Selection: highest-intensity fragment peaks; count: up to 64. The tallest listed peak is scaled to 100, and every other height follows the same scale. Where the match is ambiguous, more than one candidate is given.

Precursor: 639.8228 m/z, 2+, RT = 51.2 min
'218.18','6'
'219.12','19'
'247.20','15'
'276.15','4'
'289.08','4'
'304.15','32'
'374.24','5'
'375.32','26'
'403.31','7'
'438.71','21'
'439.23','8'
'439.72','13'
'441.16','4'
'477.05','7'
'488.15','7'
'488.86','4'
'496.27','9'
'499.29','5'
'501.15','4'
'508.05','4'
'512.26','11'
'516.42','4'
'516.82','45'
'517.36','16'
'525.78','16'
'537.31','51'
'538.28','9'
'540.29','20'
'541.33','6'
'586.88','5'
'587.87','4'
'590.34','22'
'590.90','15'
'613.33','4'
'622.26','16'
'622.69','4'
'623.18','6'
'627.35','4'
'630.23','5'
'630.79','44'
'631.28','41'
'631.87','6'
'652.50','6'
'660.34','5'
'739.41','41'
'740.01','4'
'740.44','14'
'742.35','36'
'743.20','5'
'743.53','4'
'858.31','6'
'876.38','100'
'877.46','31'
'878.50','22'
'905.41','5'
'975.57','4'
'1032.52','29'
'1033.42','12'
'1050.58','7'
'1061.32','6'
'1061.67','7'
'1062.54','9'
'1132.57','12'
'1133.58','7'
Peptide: VFGVHSDYGVAK (0.99)
Precursor error: -7.3 ppm
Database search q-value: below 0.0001
Neutral mass: 1277.631 Da
Order taken from the database: G9-V10
Ion assignments:
218.18 y2
374.24 y4
537.31 y5
739.41 y7
876.38 y8
438.71 y8²⁺
975.57 y9
1032.52 y10
516.82 y10²⁺
590.34 y11²⁺
247.20 b2
304.15 b3
403.31 b4
540.29 b5
627.35 b6
742.35 b7
905.41 b8
1132.57 b11
219.12 a2
276.15 a3
375.32 a4
512.26 a5
630.79 p-H2O²⁺
538.28 y5 isotope
541.33 b5 isotope
743.20 b7 isotope
877.46 y8 isotope
1033.42 y10 isotope
1133.58 b11 isotope

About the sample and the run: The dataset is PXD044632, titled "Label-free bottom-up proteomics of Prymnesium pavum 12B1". Species of origin: Prymnesium parvum. Sample conditions: strain: 12B1; material: lyophilized cell pellet; extract: tryptic peptides (urea/SDS lysate). Proteins were cut into peptides with trypsin. Recorded with CID fragmentation (instrument: Orbitrap Fusion). Low-resolution MS/MS; allow 0.5 m/z on fragment masses.